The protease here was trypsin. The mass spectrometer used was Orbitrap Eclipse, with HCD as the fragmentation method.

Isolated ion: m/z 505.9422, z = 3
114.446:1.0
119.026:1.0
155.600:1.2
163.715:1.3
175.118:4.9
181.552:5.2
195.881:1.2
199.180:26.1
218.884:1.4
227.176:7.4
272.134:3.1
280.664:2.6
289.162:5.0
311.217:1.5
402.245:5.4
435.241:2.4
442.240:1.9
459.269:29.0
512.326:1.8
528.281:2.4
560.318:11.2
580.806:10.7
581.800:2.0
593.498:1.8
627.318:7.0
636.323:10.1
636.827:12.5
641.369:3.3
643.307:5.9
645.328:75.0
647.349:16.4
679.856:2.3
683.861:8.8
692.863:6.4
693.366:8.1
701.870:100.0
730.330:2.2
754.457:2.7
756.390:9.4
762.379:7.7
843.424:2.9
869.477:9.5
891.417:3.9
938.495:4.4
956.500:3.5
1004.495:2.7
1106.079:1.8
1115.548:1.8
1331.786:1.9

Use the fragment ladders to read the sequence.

The precursor appears at m/z 505.9422 with charge 3+; its neutral mass is 1514.805 Da.

The y-ion series, read from the C-terminus, with a start of 19.018 (water plus a proton):
y1 175.118: +156.100 = R
y2 289.162: +114.044 = N
y3 402.245: +113.083 = L/I
y4 459.269: +57.024 = G
y5 560.318: +101.049 = T
y6 647.349: +87.031 = S
y7 762.379: +115.030 = D
y8 891.417: +129.038 = E
y9 1004.495: +113.078 = L/I
Final y -> MH+: 511.32 = a gap (residues unknown)

The b ladder begins at 1.007 (a proton) and is read from the N-terminus:
b2 227.176: +226.169 = a gap consistent with L/I + L/I
b4 512.326: +285.150 = maybe E + R, or V + W; order not shown
b6 754.457: +242.131 = maybe E + L/I, or K + N; order not shown
b7 869.477: +115.020 = D
b8 956.500: +87.023 = S

Result: [gap 226.169][gap 285.150]LEDSTGLNR, incomplete where a mass is shown. Mass does not tell L from I, so L stands for either.

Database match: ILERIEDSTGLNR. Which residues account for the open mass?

Gap 226.169 -> IL (226.168)
Gap 285.150 -> ER (285.144)
Calculated mass 1514.805 Da; observed 1514.805 Da.

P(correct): 99%
Matched peaks: 175.12 y1, 199.18 a2, 227.18 b2, 272.13 y2-NH3, 280.66 y5^2, 289.16 y2, 402.25 y3, 435.24 b7^2, 442.24 y4-NH3, 459.27 y4, 512.33 b4, 528.28 internal ERIE, 560.32 y5, 580.81 y10^2, 636.32 y11-H2O^2, 636.83 y11-H2O^2 13C, 645.33 y11^2, 647.35 y6, 692.86 y12-H2O^2, 693.37 y12-NH3^2, 701.87 y12^2, 754.46 b6, 762.38 y7, 869.48 b7, 891.42 y8, 938.50 b8-H2O, 956.50 b8, 1004.50 y9